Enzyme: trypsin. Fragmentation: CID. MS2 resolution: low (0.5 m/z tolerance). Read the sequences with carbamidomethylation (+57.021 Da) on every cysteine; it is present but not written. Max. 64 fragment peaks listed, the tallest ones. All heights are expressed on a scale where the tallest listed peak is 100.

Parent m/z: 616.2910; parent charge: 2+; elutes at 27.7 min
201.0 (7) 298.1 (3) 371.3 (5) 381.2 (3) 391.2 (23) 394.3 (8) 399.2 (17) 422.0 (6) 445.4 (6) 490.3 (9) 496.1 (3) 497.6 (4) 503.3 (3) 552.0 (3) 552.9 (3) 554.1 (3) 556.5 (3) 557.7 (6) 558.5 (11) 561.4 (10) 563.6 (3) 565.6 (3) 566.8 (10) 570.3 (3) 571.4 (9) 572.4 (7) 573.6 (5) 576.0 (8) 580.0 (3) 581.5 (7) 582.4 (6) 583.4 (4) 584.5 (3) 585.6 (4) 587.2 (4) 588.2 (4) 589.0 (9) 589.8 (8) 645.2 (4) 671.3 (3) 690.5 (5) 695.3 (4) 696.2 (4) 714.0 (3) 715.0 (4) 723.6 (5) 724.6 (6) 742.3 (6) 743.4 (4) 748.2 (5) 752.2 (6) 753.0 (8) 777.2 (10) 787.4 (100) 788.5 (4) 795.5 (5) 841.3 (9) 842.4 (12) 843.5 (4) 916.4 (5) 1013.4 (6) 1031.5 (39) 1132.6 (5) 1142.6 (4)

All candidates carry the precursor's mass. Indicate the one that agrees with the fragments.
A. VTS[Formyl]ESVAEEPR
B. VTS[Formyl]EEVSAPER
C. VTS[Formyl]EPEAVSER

The answer is C, VTS[Formyl]EPEAVSER. b and y ions that find a matching peak: 8 for A, 8 for B and 15 for C.

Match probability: 90%
Ion assignments: b3-H2O+ at 298.1, y3+ at 391.2, y7++ at 394.3, y4+ at 490.3, y5+ at 561.4, y10++ at 566.8, b6+ at 671.3, b7+ at 742.3, b7+ isotope at 743.4, y7+ at 787.4, y7+ isotope at 788.5, b8+ at 841.3, y8+ at 916.4, y9-H2O+ at 1013.4, y9+ at 1031.5, y10+ at 1132.6